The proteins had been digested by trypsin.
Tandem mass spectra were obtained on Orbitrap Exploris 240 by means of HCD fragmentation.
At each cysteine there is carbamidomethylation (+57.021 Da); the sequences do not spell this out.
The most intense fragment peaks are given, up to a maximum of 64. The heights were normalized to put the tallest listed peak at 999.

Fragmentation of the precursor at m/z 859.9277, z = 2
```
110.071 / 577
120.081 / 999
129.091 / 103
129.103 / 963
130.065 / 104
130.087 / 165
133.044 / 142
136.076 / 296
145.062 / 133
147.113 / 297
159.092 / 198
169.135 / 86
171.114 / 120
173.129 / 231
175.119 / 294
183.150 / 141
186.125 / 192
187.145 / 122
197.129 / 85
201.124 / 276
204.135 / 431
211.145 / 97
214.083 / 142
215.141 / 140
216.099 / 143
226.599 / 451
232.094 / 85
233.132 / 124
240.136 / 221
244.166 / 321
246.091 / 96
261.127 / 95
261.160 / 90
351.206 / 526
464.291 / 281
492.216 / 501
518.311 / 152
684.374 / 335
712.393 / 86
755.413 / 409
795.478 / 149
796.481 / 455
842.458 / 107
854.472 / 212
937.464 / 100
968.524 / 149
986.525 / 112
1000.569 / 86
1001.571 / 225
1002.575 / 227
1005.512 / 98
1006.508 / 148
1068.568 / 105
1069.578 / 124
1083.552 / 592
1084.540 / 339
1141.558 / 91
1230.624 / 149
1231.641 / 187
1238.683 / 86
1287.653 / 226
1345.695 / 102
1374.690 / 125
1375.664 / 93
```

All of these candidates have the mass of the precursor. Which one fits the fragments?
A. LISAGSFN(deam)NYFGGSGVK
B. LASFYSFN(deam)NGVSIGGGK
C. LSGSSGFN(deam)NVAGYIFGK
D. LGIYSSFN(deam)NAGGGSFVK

Answer: C
b and y ions matched in the spectrum: 1 for A, 3 for B, 13 for C and 2 for D.

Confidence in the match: strong
Interpreted peaks: imm. F (120.08), y1-18 (129.10), y1-17 (130.09), imm. Y (136.08), internal SG (145.06), y1 (147.11), internal VA (171.11), a2 (173.13), y2-18 (186.13), b2 (201.12), y2 (204.14), internal SGS-18 (214.08), internal SGS (232.09), b3-18 (240.14), internal IF (261.16), y3 (351.21), y4 (464.29), y6 (684.37), y7 (755.41), y8 (854.47), y9 (968.52), y10 (1083.55), y11 (1230.62), y12 (1287.65), y13 (1374.69)